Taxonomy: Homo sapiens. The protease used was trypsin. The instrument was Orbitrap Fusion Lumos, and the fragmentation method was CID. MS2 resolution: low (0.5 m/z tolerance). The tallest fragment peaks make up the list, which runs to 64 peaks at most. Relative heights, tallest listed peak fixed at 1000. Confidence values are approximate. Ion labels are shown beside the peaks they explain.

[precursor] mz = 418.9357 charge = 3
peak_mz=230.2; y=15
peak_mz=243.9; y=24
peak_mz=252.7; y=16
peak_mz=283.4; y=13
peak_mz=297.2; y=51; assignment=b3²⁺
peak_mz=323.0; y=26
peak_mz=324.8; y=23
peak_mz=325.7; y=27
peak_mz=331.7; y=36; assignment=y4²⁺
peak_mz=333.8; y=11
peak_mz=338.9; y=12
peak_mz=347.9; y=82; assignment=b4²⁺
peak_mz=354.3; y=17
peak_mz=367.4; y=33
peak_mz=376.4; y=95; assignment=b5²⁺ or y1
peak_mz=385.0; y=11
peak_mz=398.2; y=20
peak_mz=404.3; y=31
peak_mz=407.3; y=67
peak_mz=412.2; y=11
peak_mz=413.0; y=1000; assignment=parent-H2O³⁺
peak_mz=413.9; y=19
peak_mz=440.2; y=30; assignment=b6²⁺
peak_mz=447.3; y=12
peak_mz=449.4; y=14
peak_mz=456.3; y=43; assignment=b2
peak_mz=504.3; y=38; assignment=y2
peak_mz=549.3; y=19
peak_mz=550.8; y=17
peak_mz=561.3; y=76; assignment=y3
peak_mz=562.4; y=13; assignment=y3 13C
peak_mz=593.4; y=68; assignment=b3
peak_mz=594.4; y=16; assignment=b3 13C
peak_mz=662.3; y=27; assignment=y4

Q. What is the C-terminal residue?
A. It is lysine (K).

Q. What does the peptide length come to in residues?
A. 7 amino acid residues.

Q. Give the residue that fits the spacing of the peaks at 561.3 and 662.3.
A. A residue mass of 101.0, that of threonine (T), matches the observed gap of 101.0.

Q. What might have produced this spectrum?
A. [+229.1629]-LLHTGQK[+229.1629]
Confidence in the match: probable

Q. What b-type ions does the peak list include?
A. b2, b3, b4 and b6.

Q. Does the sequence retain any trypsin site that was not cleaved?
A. Missed cleavages: none.